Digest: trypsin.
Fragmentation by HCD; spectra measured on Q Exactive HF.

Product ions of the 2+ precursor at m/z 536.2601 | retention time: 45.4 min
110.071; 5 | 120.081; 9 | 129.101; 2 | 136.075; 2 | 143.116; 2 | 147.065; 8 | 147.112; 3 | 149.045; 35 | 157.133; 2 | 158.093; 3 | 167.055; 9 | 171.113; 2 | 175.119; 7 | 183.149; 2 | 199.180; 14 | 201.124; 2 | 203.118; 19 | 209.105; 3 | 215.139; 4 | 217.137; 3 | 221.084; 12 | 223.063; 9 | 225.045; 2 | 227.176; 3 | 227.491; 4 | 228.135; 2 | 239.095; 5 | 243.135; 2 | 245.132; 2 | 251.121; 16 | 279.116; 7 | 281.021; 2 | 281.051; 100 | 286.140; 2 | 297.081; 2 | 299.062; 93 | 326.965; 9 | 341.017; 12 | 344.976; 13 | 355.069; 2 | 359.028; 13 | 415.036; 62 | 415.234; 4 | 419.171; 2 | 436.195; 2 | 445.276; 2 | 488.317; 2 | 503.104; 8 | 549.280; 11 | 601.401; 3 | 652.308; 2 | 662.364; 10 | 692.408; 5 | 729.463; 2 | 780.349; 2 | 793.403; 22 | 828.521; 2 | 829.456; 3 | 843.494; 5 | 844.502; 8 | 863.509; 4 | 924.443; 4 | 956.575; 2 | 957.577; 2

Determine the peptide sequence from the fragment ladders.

Precursor m/z 536.2601, charge 2+, neutral mass 1070.506 Da.

y ladder, starting at 19.018 for water plus a proton, read from the C-terminus:
y1 175.119: +156.101 = R
y3 436.195: +261.076 = tentatively C(+57.02) + T, or M(+15.99) + N, order unknown
y4 549.280: +113.085 = L/I
y5 662.364: +113.084 = L/I
y6 793.403: +131.039 = M
y7 924.443: +131.040 = M
MH+ exceeds the last y ion by 147.07, corresponding to F

The steps fix FMMLL[261.076]R, where a mass stands for residues that they leave open. Read L as L or I.

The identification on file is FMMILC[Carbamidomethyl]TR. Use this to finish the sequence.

C[Carbamidomethyl]T accounts for the 261.076 gap (calc. 261.078).
Peptide mass: 1070.508 Da (calculated).

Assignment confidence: 0.99
Ion assignments: {"793.403": "y6", "251.121": "a2", "549.280": "y4", "662.364": "y5", "120.081": "imm F", "279.116": "b2", "175.119": "y1", "924.443": "y7", "158.093": "y1-NH3", "436.195": "y3", "419.171": "y3-NH3"}